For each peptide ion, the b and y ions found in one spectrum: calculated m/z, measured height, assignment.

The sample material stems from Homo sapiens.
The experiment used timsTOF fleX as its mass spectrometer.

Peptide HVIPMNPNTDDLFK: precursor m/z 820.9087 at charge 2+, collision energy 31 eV
237.13 100 b2 / 294.18 46 y2 / 350.22 62 b3 / 522.29 35 y4 / 578.31 16 b5 / 692.35 42 b6 / 949.46 40 y8 / 1063.51 32 y9 /
1119.53 34 b10 / 1291.60 40 y11 / 1347.64 21 b12 / 1404.68 37 y12

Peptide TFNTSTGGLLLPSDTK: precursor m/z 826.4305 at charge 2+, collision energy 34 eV
248.16 17 y2 / 249.12 31 b2 / 363.17 15 b3 / 450.22 9 y4 / 464.21 14 b4 / 547.27 100 y5 / 551.25 27 b5 / 652.29 21 b6 /
660.36 70 y6 / 709.32 3 b7 / 766.34 14 b8 / 773.44 34 y7 / 879.42 27 b9 / 886.52 20 y8 / 943.55 11 y9 / 992.50 6 b10 /
1000.57 27 y10 / 1101.61 18 y11 / 1105.59 54 b11 / 1188.65 21 y12 / 1202.64 6 b12 / 1289.67 18 b13 / 1289.69 8 y13 / 1403.74 3 y14 /
1404.70 3 b14

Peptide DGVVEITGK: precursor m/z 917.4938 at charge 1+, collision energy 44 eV
272.12 44 b3 / 305.18 52 y3 / 371.19 64 b4 / 418.27 39 y4 / 500.24 54 b5 / 547.31 26 y5 / 613.32 45 b6 / 646.38 57 y6 /
714.37 100 b7 / 745.45 43 y7 / 771.39 34 b8 / 802.47 31 y8

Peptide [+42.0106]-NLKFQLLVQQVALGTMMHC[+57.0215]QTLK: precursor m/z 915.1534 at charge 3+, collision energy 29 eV
398.24 49 b3 / 786.39 48 y6 / 786.45 35 b6 / 809.40 100 y14 2+ / 979.50 17 y17 2+ / 979.53 46 b17 2+ / 1126.66 42 b9 / 1173.61 35 y20 2+

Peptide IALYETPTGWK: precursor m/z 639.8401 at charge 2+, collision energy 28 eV
298.21 31 b3 / 390.21 25 y3 / 461.28 3 b4 / 491.26 22 y4 / 588.31 64 y5 / 590.32 39 b5 / 689.36 37 y6 / 691.37 9 b6 /
788.42 18 b7 / 818.40 100 y7 / 981.47 95 y8 / 1094.55 66 y9 / 1132.57 12 b10 / 1165.59 11 y10

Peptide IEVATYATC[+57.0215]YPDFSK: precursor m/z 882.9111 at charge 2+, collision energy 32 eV
243.13 87 b2 / 342.20 100 b3 / 514.29 89 b5 / 593.29 73 y5 / 677.35 85 b6 / 748.39 12 b7 / 756.36 75 y6 / 849.44 48 b8 /
916.39 57 y7 / 1009.47 95 b9 / 1017.43 71 y8 / 1088.47 72 y9 / 1172.53 61 b10 / 1251.54 13 y10 / 1352.58 15 y11 / 1423.62 32 y12

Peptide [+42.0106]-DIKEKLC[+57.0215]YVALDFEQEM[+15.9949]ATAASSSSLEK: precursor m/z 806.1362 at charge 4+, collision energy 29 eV
476.27 66 y4 / 563.30 64 y5 / 631.83 66 b10 2+ / 650.34 45 y6 / 664.31 8 y13 2+ / 737.37 76 y7 / 808.40 100 y8 / 879.44 76 y9 /
980.49 31 y10 / 1051.53 16 y11

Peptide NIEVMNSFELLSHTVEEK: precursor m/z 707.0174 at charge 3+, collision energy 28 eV
276.16 19 y2 / 357.18 30 b3 / 456.25 14 b4 / 504.27 18 y4 / 587.29 23 b5 / 709.86 17 y12 2+ / 742.37 27 y6 / 757.87 22 b13 2+ /
766.88 20 y13 2+ / 829.41 23 y7 / 832.40 36 y14 2+ / 881.94 34 y15 2+ / 922.45 14 b16 2+ / 942.49 21 y8 / 946.46 100 y16 2+ / 1055.57 15 y9 /
1184.62 9 y10 / 1532.76 3 y13

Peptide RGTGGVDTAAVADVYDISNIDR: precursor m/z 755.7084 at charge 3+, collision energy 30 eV
290.15 18 y2 / 372.69 34 b8 2+ / 403.23 17 y3 / 408.20 30 b9 2+ / 443.72 77 b10 2+ / 493.26 63 b11 2+ / 498.24 3 y8 2+ / 517.27 27 y4 /
528.29 19 b6 / 528.78 30 b12 2+ / 547.78 21 y9 2+ / 586.29 31 b13 2+ / 604.30 100 y5 / 605.29 31 y10 2+ / 635.82 48 b14 2+ / 640.81 17 y11 2+ /
643.32 44 b7 / 717.35 43 b15 2+ / 717.39 19 y6 / 744.36 26 b8 / 774.87 26 b16 2+ / 815.40 9 b9 / 831.41 19 b17 2+ / 832.42 39 y7 /
886.44 35 b10 / 931.95 27 b19 2+ / 947.46 3 y18 2+ / 985.51 31 b11 / 988.49 12 b20 2+ / 995.48 36 y8 / 1056.54 25 b12 / 1094.55 19 y9 /
1171.57 21 b13 / 1209.57 14 y10 / 1270.64 17 b14 / 1280.61 17 y11 / 1379.68 12 y12 / 1450.72 10 y13

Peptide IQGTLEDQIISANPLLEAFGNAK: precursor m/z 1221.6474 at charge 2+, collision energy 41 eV
513.30 48 b5 / 536.28 82 y5 / 607.32 100 y6 / 736.36 27 y7 / 849.45 49 y8 / 885.43 80 b8 / 998.52 66 b9 / 1111.60 40 b10 /
1244.66 28 y12 / 1269.67 59 b12 / 1331.70 35 y13 / 1383.71 40 b13 / 1444.78 54 y14